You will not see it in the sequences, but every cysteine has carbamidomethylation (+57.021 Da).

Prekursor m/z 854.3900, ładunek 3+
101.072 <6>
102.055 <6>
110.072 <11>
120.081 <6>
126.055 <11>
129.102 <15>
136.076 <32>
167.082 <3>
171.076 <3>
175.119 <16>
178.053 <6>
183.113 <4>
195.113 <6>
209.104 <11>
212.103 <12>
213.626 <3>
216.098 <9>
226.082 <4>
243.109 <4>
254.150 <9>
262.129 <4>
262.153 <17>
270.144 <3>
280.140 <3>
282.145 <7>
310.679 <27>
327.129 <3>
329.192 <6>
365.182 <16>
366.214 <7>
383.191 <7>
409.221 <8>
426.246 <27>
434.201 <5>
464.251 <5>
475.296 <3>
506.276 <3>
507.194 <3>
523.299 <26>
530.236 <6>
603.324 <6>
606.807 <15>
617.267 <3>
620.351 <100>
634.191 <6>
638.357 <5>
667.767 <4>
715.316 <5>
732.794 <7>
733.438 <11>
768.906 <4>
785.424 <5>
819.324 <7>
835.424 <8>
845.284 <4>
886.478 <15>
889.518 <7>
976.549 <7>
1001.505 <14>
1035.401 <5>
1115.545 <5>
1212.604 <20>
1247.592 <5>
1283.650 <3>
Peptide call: HAASYSSDSENQGSYSGVIPPPPGR selected as M+1 - 0.35 / HAASYSSDSEN[Deamidated]QGSYSGVIPPPPGR - 0.30 / HAASYSSDSENQ[Deamidated]GSYSGVIPPPPGR - 0.25
Source protein: RalBP1-associated Eps domain-containing protein 1 (REPS1, Q96D71)
Location: 112-136
Organism: Homo sapiens
Observed mass: 2560.148 Da (M+1 peak)
Peak assignments under the best match: {"175.119": "y1", "329.192": "y3", "426.246": "y4", "213.626": "y4++", "523.299": "y5", "262.153": "y5++", "620.351": "y6", "310.679": "y6++", "733.438": "y7", "889.518": "y9", "976.549": "y10", "209.104": "b2", "280.140": "b3", "530.236": "b5", "617.267": "b6", "819.324": "b8", "1035.401": "b10", "667.767": "b13++", "409.221": "y4-NH3", "506.276": "y5-NH3", "603.324": "y6-NH3", "262.129": "b3-H2O", "195.113": "internal PP", "243.109": "internal NQ", "101.072": "Q immonium", "102.055": "E immonium", "110.072": "H immonium", "136.076": "Y immonium"}

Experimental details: The origin of the sample is Homo sapiens. The sample: material: peripheral blood mononuclear cells; treatment: inflammatory stimulation; extract: cytoplasmic protein fraction; method: Q Exactive, shotgun LC-MS/MS. Proteolysis was carried out with trypsin. These are HCD spectra.